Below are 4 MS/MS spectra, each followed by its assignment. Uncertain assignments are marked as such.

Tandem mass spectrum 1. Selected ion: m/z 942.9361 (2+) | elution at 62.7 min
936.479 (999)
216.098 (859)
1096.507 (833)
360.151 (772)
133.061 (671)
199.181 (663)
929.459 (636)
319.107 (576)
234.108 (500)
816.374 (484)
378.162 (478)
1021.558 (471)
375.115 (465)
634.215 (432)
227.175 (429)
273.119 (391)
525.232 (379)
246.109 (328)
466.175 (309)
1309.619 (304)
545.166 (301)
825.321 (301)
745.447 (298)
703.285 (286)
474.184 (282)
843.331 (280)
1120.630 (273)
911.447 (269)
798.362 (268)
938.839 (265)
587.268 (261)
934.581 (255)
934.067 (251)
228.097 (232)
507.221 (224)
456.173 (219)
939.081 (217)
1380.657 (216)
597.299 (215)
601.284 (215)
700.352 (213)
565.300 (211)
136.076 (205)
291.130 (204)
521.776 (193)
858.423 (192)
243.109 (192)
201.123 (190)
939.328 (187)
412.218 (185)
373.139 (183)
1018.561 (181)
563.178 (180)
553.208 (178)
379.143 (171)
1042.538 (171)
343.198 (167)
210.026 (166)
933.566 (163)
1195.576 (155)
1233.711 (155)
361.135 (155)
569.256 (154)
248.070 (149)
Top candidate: LISDGDVSAAISC[Carbamidomethyl]AFSGTN (confident, 99%)
Chemical formula: C78H125N21O31S
Calculated monoisotopic mass: 1883.8571 Da
Error: +0.3 ppm
Peak identities: 133.061 y1+; 234.108 y2+; 291.130 y3+; 378.162 y4+; 525.232 y5+; 843.331 y8+; 227.175 b2+; 601.284 b6+; 700.352 b7+; 858.423 b9+; 929.459 b10+; 1042.538 b11+; 216.098 y2-H2O+; 273.119 y3-H2O+; 360.151 y4-H2O+; 361.135 y4-NH3+; 507.221 y5-H2O+; 825.321 y8-H2O+; 911.447 b10-H2O+; 199.181 a2+; 228.097 int SGT-H2O; 246.109 int SGT; 319.107 int SC[Carbamidomethyl]A; 343.198 int SAAI; 375.115 int SDGD; 379.143 int C[Carbamidomethyl]AF; 466.175 int SC[Carbamidomethyl]AF

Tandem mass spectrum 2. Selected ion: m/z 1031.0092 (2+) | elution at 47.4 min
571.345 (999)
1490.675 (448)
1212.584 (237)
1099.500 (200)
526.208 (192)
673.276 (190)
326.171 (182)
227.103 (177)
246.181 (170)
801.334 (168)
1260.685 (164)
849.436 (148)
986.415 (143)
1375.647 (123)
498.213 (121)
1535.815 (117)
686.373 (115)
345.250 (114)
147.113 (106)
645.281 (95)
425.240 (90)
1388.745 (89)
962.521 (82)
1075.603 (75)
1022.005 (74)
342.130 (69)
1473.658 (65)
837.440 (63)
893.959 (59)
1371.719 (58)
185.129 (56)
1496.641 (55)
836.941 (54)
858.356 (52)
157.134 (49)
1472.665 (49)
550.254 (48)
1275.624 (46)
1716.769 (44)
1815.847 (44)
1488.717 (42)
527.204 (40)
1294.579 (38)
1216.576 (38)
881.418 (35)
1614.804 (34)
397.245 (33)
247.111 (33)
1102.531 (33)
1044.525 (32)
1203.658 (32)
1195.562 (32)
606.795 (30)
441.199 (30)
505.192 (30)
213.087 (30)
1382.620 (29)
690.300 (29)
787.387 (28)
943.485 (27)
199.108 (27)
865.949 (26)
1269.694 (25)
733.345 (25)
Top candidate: not identified

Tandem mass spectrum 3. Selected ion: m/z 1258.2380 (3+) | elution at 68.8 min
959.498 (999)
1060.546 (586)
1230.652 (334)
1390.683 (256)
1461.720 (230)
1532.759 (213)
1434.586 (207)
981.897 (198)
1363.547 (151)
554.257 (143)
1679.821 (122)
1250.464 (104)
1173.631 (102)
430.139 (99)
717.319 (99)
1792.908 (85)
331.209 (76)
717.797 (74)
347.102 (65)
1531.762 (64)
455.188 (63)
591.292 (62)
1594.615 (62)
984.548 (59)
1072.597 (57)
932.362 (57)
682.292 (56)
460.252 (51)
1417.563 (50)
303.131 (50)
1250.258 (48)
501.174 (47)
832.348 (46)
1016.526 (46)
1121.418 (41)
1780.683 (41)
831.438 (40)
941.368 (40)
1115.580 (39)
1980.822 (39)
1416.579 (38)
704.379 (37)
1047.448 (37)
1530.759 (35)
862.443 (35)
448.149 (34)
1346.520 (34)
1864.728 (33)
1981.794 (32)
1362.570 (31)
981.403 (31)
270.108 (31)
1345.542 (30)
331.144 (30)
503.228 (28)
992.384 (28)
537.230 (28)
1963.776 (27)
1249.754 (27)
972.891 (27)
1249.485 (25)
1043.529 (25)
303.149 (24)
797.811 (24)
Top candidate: NPDQVYN[Deamidated]C[Carbamidomethyl]EELAC[Carbamidomethyl]GETVLFAAC[Carbamidomethyl]GITPGTLMEGVR (confident, 99%)
Chemical formula: C159H250N42O56S4
Calculated monoisotopic mass: 3771.6889 Da
Error: +0.9 ppm
Peak identities: 331.209 y3+; 460.252 y4+; 591.292 y5+; 704.379 y6+; 862.443 y8+; 959.498 y9+; 1060.546 y10+; 1173.631 y11+; 1230.652 y12+; 1390.683 y13+; 1461.720 y14+; 1532.759 y15+; 1679.821 y16+; 1792.908 y17+; 455.188 b4+; 554.257 b5+; 717.319 b6+; 832.348 b7+; 992.384 b8+; 1121.418 b9+; 1250.464 b10+; 1363.547 b11+; 1434.586 b12+; 1594.615 b13+; 1780.683 b15+; 1043.529 y10-NH3+; 537.230 b5-NH3+; 1345.542 b11-H2O+; 1346.520 b11-NH3+; 1416.579 b12-H2O+; 1417.563 b12-NH3+; 1963.776 b17-NH3+; 331.144 int C[Carbamidomethyl]GI; 347.102 int C[Carbamidomethyl]GE; 448.149 int C[Carbamidomethyl]GET

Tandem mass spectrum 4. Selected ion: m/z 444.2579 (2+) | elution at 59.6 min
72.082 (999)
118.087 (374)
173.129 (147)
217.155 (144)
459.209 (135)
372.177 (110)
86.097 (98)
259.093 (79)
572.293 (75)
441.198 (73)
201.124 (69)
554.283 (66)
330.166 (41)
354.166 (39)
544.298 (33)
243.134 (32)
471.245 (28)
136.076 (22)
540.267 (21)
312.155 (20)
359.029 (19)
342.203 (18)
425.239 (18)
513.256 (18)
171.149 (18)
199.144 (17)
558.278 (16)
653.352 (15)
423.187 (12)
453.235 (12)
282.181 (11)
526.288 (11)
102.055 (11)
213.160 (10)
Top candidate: SIEELVVV (confident, 99%)
Chemical formula: C40H70N8O14
Calculated monoisotopic mass: 886.5011 Da
Error: +0.1 ppm
Peak identities: 118.087 y1+; 217.155 y2+; 201.124 b2+; 330.166 b3+; 459.209 b4+; 572.293 b5+; 199.144 y2-H2O+; 312.155 b3-H2O+; 441.198 b4-H2O+; 554.283 b5-H2O+; 653.352 b6-H2O+; 173.129 a2+; 544.298 a5+; 213.160 int LV; 243.134 int IE; 259.093 int EE; 342.203 int ELV; 354.166 int IEE-H2O; 372.177 int IEE; 471.245 int EELV; 72.082 immonium V; 86.097 immonium L/I; 102.055 immonium E

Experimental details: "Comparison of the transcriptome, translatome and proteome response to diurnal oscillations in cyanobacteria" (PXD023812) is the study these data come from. Organism(s): Synechocystis sp. PCC 6803 substr. GT-I. Proteins were subjected to digestion with trypsin. Instrument and fragmentation method: Q Exactive HF, HCD.